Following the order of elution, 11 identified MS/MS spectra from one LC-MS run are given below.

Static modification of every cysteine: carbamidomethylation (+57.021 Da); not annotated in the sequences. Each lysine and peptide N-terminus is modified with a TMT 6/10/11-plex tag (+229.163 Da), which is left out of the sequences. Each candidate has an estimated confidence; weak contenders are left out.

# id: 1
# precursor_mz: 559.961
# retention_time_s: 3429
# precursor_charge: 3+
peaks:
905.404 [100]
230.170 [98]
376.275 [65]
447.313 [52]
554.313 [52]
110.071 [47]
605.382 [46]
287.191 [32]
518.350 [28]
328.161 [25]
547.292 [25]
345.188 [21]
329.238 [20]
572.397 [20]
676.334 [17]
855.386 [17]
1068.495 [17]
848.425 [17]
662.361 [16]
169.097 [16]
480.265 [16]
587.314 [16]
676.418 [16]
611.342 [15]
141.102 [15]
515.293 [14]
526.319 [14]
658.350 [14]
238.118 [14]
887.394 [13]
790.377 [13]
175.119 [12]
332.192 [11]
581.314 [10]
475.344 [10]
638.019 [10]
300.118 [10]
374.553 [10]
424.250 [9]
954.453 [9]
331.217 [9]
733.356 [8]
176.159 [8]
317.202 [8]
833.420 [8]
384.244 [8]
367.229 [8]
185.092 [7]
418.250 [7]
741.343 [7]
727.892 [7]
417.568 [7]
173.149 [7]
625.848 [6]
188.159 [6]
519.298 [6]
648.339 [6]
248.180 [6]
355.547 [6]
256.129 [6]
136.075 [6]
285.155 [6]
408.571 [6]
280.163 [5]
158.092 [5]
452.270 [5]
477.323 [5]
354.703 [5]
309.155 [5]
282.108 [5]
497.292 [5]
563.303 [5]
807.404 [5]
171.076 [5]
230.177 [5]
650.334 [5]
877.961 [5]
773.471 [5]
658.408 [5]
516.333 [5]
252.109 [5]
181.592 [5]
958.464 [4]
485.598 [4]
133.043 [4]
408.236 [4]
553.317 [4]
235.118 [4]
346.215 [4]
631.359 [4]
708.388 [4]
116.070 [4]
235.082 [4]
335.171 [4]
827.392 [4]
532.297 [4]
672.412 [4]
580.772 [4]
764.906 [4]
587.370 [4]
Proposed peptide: TSEEGGDPASAAK (confident)
Fragment matches:
ion	m/z
tag ion	230.170
internal PAS-H2O	238.118
internal PAS	256.129
b1	331.217
y1	376.275
b2	418.250
y2	447.313
y3	518.350
a3	519.298
b3	547.292
y4-H2O	587.370
y4	605.382
a4	648.339
y5-H2O	658.408
b4	676.334
y5	676.418
b5	733.356
y6	773.471
b6	790.377
b7-H2O	887.394
b7	905.404

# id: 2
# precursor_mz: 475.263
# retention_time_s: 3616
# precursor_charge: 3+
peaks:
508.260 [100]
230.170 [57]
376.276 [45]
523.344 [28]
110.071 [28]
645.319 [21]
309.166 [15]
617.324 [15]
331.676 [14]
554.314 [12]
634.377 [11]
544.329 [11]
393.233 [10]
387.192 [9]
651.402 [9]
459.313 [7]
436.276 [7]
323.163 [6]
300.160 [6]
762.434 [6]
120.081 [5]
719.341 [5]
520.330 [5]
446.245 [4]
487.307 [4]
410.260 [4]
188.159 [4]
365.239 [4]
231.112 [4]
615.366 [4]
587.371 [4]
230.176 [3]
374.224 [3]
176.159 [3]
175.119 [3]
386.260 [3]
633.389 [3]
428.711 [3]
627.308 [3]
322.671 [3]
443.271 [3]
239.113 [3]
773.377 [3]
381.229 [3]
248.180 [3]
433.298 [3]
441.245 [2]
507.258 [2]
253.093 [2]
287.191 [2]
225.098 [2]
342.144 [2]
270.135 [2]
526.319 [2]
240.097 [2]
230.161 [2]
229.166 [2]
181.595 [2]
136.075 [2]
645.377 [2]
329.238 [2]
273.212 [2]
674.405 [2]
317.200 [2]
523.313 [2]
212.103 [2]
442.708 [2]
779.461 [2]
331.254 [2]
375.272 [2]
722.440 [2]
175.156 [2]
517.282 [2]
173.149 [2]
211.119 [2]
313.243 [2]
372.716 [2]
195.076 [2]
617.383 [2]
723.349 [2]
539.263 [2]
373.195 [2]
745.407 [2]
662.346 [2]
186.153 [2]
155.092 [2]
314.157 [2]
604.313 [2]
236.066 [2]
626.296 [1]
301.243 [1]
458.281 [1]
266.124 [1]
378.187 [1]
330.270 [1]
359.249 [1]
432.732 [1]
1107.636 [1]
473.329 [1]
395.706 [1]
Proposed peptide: YDHQQFK (confident)
Fragment matches:
ion	m/z
immonium H	110.071
immonium F	120.081
immonium Y	136.075
internal DH-CO	225.098
tag ion	230.170
internal DH	253.093
internal HQ	266.124
b3-H2O^2	314.157
b3^2	323.163
y1-NH3	359.249
a1	365.239
y1	376.276
b4-H2O^2	378.187
b4^2	387.192
b1	393.233
b5-NH3^2	442.708
b2	508.260
y2	523.344
a3	617.324
b3-H2O	627.308
y3-H2O	633.389
y3-NH3	634.377
b3	645.319
y3	651.402
y4-NH3	762.434
b4	773.377
y4	779.461

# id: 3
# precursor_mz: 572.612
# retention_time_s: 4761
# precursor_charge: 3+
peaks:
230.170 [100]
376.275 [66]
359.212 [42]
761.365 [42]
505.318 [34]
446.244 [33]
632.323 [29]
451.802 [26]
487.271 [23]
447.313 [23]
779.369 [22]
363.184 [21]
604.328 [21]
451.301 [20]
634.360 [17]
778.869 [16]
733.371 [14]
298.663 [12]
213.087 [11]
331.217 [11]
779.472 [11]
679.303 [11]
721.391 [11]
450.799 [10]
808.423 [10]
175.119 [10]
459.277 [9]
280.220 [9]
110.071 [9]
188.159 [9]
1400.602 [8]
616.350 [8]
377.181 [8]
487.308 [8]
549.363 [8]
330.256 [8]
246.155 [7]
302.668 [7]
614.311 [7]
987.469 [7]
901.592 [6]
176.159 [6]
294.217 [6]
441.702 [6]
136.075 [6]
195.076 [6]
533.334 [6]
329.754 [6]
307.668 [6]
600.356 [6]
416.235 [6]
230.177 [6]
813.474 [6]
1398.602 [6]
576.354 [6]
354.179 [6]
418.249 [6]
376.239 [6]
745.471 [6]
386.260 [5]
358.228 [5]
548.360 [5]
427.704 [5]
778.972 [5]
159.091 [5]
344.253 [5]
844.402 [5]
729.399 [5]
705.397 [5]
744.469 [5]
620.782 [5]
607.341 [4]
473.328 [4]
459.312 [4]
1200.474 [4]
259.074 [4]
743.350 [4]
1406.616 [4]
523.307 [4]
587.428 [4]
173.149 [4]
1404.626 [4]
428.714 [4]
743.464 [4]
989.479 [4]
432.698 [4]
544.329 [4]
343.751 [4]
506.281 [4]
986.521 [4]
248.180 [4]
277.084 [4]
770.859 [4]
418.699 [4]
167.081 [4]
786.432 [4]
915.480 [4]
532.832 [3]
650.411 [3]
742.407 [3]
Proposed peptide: ESWEM(ox)SSEEK (confident)
Fragment matches:
ion	m/z
immonium W	159.091
tag ion	230.170
a1	331.217
b1	359.212
y1	376.275
a2	418.249
b2	446.244
y2-H2O	487.308
y2	505.318
a3	604.328
b3-H2O	614.311
y3-H2O	616.350
b3	632.323
y3	634.360
y9^2	679.303
y4	721.391
a4	733.371
b4-H2O	743.350
b4	761.365
y5	808.423
b5-CH4SO	844.402

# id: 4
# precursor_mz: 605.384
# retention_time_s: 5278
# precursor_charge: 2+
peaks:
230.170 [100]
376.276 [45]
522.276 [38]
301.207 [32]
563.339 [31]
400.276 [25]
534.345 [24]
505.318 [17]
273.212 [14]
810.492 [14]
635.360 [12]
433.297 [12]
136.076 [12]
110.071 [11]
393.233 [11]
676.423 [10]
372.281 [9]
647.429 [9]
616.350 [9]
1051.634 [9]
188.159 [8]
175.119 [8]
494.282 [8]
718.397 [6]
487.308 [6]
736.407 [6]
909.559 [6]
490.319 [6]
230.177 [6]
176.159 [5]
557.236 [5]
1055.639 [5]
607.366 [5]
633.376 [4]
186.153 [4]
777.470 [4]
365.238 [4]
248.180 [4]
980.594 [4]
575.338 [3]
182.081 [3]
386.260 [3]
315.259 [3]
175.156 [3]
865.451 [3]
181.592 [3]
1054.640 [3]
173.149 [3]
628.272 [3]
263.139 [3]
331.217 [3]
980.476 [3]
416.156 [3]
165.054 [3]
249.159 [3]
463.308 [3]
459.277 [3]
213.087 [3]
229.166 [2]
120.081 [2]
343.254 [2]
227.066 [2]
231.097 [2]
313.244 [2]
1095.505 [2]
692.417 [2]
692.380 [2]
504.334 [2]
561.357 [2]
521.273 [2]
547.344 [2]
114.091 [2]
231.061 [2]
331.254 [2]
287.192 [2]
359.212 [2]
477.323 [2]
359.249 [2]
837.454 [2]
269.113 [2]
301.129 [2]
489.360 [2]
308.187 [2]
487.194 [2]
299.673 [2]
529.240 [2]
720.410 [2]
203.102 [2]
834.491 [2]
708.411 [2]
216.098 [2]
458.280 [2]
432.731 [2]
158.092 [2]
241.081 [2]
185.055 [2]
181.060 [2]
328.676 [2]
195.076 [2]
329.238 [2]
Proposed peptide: AVYITGK (confident)
Fragment matches:
ion	m/z
immonium Y	136.076
tag ion	230.170
a1	273.212
b1	301.207
y1-NH3	359.249
a2	372.281
y1	376.276
b2	400.276
y2	433.297
y3	534.345
b3	563.339
y4	647.429
b4	676.423
b5	777.470
y5	810.492
b6	834.491
y6	909.559
Probable second peptide in the scan: YEITEDDSQEK, 3+, precursor 605.64. Ions: y2 505.318, b2 522.276, y3 633.376, b3 635.360, y4 720.410, b4 736.407, b5 865.451, b6 980.476, b7 1095.505

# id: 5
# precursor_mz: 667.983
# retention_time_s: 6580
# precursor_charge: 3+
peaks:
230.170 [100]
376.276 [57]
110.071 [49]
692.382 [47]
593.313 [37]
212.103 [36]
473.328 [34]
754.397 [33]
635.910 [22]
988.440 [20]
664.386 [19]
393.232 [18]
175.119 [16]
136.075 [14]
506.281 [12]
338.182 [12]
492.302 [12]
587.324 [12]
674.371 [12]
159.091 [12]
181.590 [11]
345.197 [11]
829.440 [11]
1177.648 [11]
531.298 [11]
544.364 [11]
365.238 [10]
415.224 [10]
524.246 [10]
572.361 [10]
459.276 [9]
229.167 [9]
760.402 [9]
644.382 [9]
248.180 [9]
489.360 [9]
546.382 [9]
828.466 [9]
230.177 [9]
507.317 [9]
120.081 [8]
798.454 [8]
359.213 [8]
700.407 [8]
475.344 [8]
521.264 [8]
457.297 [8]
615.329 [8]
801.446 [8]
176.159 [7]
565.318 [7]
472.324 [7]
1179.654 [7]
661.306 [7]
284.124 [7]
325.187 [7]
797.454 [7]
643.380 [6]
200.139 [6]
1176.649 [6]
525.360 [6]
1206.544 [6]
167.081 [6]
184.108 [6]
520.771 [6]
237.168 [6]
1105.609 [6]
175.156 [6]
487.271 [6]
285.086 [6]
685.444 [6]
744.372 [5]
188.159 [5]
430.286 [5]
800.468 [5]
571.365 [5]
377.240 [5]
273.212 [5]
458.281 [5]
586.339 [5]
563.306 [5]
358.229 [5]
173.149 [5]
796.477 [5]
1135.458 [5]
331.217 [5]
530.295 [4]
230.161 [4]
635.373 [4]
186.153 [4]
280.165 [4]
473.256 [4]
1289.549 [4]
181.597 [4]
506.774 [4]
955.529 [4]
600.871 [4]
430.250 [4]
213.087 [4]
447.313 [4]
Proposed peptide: YVFDIGCEQHGEYR (confident)
Fragment matches:
ion	m/z
immonium H	110.071
immonium F	120.081
immonium Y	136.075
y1	175.119
tag ion	230.170
y2	338.182
a1	365.238
b1	393.232
b2	492.302
y4	524.246
y5	661.306
b4	754.397
y9	1135.458
Probable second peptide in the scan: AGEQEEDWDAVAPK, 3+, precursor 668.34. Ions: b2 358.229, y1 376.276, y2 473.328, b3 487.271, y3 544.364, b4 615.329, b5 744.372, b7 988.440, b9 1289.549

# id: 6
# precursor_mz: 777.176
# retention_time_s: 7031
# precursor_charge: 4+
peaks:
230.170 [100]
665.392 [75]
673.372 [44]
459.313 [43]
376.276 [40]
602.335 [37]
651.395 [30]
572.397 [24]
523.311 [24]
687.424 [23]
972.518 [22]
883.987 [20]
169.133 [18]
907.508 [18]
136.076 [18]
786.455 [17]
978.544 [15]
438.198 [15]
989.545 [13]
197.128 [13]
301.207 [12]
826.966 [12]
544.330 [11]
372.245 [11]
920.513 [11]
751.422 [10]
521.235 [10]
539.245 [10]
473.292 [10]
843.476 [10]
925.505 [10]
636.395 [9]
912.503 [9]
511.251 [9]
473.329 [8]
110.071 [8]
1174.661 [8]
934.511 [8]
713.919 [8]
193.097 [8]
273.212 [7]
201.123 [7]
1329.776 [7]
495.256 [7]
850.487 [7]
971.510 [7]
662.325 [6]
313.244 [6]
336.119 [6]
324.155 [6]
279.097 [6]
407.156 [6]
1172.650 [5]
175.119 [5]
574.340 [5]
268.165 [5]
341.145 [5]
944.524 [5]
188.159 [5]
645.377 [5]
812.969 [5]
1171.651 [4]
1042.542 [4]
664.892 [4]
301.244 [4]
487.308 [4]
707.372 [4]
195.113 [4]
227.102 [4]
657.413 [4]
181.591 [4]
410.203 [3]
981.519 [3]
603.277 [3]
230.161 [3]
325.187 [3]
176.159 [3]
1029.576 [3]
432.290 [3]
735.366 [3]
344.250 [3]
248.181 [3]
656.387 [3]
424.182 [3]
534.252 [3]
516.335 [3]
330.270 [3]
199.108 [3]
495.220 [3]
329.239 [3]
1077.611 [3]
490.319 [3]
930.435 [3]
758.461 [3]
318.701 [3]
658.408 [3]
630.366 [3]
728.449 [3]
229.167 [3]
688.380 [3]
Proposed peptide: AATEALGEKPPENTPVAGYDIM(ox)K (confident)
Fragment matches:
ion	m/z
immonium Y	136.076
internal PV-CO	169.133
internal PP	195.113
internal PV	197.128
internal TP	199.108
internal PE	227.102
tag ion	230.170
internal PVA	268.165
a1	273.212
internal YD	279.097
b1	301.207
y3^2	318.701
internal PPE	324.155
internal PVAG	325.187
internal GYD	336.119
internal PEN	341.145
a2	344.250
b2	372.245
y1	376.276
internal AGYD	407.156
internal PPEN	438.198
y2-CH4SO	459.313
b3	473.292
internal EK	487.308
y2	523.311
internal PPENT	539.245
internal GEK	544.330
y3-CH4SO	572.397
a4	574.340
b4	602.335
internal PVAGYD	603.277
y3	636.395
a5	645.377
b9-H2O^2	656.387
internal LGEK	657.413
b9^2	665.392
b5	673.372
y4-CH4SO	687.424
b10^2	713.919
y4	751.422
a6	758.461
b6	786.455
b12^2	826.966
b7	843.476
y5-CH4SO	850.487
b13^2	883.987
y6-CH4SO	907.508
b14-H2O^2	925.505
b14^2	934.511
a8	944.524
y6	971.510
b8	972.518
y7-CH4SO	978.544
y7	1042.542
y8-CH4SO	1077.611
y9-CH4SO	1174.661
b9	1329.776

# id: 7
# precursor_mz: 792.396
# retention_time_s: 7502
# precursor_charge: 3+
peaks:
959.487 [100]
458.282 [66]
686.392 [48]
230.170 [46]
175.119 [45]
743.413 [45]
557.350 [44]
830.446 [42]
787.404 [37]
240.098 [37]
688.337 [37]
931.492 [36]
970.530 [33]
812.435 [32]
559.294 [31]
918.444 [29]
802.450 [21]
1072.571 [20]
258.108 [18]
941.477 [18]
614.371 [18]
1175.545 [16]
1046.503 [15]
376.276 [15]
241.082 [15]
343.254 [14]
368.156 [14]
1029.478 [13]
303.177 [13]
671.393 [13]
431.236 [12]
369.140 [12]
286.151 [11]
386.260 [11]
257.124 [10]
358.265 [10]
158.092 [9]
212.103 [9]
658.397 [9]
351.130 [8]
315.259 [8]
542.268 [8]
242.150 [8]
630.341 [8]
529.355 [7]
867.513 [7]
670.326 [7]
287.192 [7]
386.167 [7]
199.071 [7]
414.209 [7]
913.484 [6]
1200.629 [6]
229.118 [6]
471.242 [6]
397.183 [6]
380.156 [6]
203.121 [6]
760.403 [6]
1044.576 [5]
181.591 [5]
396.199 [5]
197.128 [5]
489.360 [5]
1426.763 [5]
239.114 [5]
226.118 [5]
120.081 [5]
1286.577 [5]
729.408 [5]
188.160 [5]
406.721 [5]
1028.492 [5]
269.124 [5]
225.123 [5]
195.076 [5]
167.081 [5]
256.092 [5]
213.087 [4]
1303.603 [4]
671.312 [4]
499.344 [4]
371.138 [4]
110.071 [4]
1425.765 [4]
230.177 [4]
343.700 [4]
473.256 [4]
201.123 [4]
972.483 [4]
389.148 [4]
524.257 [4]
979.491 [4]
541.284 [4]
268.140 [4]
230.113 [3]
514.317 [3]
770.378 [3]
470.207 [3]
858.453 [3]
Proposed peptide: LDVEGSELQEQMVEQQQR (confident)
Fragment matches:
ion	m/z
y1-NH3	158.092
y1	175.119
internal VE-CO	201.123
internal VE	229.118
internal QE-CO	230.113
tag ion	230.170
internal QE-H2O	240.098
internal LQ	242.150
internal QQ	257.124
internal QE	258.108
y2-NH3	286.151
y2	303.177
a1	315.259
b1	343.254
internal QEQ-H2O	368.156
internal EQM-H2O	371.138
internal QEQ	386.167
internal EQM	389.148
y3-NH3	414.209
y3	431.236
b2	458.282
a3	529.355
y4-H2O	541.284
y4-NH3	542.268
b3	557.350
y4	559.294
a4	658.397
y5-H2O	670.326
y5-NH3	671.312
b4	686.392
y5	688.337
b5	743.413
y6-NH3	770.378
y6	787.404
a6	802.450
b6-H2O	812.435
b6	830.446
y7	918.444
a7	931.492
b7-H2O	941.477
b7	959.487
y8-H2O	1028.492
y8-NH3	1029.478
a8	1044.576
y8	1046.503
b8	1072.571
y9	1175.545
b9	1200.629
y10-NH3	1286.577
y10	1303.603
Probable second peptide in the scan: GVLDGPVLSNIDR, 2+, precursor 792.45. Ions: b2 386.260, b3 499.344, b4 614.371, b5 671.393, b7 867.513, y9 970.530

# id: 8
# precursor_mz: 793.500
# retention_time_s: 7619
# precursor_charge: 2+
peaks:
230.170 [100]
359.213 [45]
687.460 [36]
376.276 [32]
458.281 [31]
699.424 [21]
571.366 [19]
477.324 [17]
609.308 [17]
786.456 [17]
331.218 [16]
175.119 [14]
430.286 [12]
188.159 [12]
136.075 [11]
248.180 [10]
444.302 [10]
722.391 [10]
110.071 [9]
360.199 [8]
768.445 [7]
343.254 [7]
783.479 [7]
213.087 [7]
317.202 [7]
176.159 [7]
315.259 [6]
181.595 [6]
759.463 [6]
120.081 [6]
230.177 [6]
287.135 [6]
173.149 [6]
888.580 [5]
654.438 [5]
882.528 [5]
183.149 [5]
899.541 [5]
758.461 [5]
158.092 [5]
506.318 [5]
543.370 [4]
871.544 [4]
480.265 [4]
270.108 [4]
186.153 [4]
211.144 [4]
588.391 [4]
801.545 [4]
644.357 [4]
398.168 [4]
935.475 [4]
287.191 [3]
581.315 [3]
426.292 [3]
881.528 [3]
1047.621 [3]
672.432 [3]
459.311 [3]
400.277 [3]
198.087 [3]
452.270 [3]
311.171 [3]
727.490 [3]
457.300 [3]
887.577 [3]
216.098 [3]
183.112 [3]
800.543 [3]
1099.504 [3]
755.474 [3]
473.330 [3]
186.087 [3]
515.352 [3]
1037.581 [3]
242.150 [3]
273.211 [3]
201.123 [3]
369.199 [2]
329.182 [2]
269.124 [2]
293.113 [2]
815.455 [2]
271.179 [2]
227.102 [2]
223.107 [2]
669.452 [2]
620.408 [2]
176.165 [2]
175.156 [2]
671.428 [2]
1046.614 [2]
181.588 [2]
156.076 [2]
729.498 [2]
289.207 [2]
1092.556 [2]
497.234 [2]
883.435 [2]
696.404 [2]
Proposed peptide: EVLQSLPLTK (confident)
Fragment matches:
ion	m/z
tag ion	230.170
internal LQS-H2O	311.171
internal LQS	329.182
a1	331.218
b1	359.213
y1	376.276
a2	430.286
b2	458.281
y2-H2O	459.311
y2	477.324
a3	543.370
b3	571.366
y4-H2O	669.452
a4	671.428
y4	687.460
b4	699.424
a5	758.461
b5-H2O	768.445
b5	786.456
y5	800.543
a6	871.544
b6-H2O	881.528
y6	887.577
b6	899.541

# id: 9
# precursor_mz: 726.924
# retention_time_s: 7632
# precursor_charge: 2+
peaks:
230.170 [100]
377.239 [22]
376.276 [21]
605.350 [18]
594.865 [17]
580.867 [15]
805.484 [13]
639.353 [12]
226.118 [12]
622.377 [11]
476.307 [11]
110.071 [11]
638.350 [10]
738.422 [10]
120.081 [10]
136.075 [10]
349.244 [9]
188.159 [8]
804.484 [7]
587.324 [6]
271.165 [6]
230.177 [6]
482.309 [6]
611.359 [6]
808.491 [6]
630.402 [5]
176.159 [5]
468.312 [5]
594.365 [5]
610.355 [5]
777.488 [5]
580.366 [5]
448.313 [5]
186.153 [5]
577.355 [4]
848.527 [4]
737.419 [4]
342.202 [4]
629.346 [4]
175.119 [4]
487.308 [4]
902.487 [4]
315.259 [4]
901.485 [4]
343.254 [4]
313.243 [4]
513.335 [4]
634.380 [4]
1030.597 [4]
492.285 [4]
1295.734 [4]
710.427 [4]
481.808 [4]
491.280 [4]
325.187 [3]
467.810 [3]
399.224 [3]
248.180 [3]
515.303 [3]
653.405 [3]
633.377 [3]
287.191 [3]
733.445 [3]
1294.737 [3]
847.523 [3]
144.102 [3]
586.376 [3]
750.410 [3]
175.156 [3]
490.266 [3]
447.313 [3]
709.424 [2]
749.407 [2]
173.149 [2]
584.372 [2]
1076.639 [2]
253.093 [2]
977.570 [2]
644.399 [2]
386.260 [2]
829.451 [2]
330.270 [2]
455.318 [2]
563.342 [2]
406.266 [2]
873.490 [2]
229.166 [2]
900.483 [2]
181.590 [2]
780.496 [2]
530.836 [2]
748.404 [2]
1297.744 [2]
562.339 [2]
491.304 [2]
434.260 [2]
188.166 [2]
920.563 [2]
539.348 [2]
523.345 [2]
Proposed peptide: IEDIETFK (fairly confident)
Fragment matches:
ion	m/z
immonium F	120.081
tag ion	230.170
a1	315.259
b1	343.254
y1	376.276
y6^2	491.280
y2	523.345
b3	587.324
b5	829.451
Probable second peptide in the scan: GFGFVYFQNHDAADK, 3+, precursor 725.38. Ions: b2 434.260, y2 491.304, y3 562.339, y4 633.377, b4 638.350, b5 737.419, y5 748.404, b6 900.483

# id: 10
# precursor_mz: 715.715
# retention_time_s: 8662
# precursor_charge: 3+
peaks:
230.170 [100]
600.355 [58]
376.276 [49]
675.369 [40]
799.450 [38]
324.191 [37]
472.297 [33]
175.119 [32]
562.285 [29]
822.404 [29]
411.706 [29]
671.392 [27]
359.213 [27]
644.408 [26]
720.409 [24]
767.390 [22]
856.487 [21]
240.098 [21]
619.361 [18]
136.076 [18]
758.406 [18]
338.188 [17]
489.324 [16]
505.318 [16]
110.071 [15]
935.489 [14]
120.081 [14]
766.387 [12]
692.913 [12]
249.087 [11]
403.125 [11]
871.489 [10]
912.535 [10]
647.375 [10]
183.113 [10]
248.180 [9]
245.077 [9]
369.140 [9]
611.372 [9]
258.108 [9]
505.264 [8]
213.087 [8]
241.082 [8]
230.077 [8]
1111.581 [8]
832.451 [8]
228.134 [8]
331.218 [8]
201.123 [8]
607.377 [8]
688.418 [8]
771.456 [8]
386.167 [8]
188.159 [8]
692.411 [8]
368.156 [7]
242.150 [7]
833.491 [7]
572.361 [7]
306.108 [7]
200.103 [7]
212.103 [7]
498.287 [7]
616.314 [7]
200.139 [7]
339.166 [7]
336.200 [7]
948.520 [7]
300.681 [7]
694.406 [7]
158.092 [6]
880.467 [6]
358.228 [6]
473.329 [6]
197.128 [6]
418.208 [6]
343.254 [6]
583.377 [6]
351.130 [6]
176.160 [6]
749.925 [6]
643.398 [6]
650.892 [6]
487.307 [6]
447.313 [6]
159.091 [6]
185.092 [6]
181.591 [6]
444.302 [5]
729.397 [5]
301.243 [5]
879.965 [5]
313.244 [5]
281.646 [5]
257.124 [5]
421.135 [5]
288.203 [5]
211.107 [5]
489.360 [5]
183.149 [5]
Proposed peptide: GAM(ox)GIM(ox)LVYDITNEK (confident)
Fragment matches:
ion	m/z
immonium Y	136.076
tag ion	230.170
b2	358.228
y1	376.276
y2-H2O	487.307
b4-CH4SO	498.287
b3	505.264
y2	505.318
b4	562.285
b5-CH4SO	611.372
y3	619.361
a5	647.375
b5	675.369
y4	720.409
b6-CH4SO	758.406
b6	822.404
y5	833.491
b7-CH4SO	871.489
b7	935.489
y6	948.520
y7	1111.581
Probable second peptide in the scan: ELQAQLQEQQVQVEMDM(ox)SKPDLTAALR, 5+, precursor 715.58. Ions: y1 175.119, y2 288.203, b2 472.297, b3 600.355, y6 644.408, b4 671.392, b5 799.450, y8 856.487, b6 912.535

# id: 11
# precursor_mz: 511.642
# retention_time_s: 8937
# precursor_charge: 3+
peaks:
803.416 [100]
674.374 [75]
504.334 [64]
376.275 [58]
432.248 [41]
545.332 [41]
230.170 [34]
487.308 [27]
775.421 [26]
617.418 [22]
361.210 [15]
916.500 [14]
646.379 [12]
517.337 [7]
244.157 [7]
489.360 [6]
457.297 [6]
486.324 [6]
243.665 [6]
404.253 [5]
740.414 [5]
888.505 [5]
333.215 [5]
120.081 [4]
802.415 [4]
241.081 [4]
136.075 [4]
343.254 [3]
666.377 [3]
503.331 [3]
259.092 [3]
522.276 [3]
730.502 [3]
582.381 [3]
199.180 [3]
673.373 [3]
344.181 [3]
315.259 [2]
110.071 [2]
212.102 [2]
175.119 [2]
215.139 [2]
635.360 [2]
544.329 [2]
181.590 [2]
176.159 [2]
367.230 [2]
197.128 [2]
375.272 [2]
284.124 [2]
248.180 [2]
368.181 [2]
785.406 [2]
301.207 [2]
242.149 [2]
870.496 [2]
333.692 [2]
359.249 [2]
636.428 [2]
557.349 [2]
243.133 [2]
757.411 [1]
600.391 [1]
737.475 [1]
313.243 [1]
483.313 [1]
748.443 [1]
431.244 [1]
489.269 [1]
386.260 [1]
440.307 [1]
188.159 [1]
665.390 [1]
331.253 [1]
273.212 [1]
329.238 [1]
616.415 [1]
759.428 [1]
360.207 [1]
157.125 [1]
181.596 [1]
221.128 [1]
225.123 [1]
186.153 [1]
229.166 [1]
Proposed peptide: MALEELLQK (confident)
Fragment matches:
ion	m/z
internal LE-CO	215.139
internal LE-H2O	225.123
tag ion	230.170
internal EE-H2O	241.081
internal LQ	242.149
internal LE	243.133
y2-NH3^2	244.157
internal EE	259.092
a1	333.215
y1-NH3	359.249
b1	361.210
y1	376.275
a2	404.253
b2	432.248
y2-H2O	486.324
y2-NH3	487.308
y2	504.334
a3	517.337
b3	545.332
y3-NH3	600.391
y3	617.418
a4	646.379
b4	674.374
y4	730.502
a5	775.421
b5-H2O	785.406
b5	803.416
a6	888.505
b6	916.500

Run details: organism=Sus scrofa domesticus. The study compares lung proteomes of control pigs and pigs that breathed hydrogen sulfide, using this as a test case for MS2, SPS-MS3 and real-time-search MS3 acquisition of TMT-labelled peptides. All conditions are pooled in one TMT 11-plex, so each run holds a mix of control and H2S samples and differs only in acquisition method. Digestion was done with trypsin. Instrument: Orbitrap Fusion Lumos (fragmentation by HCD).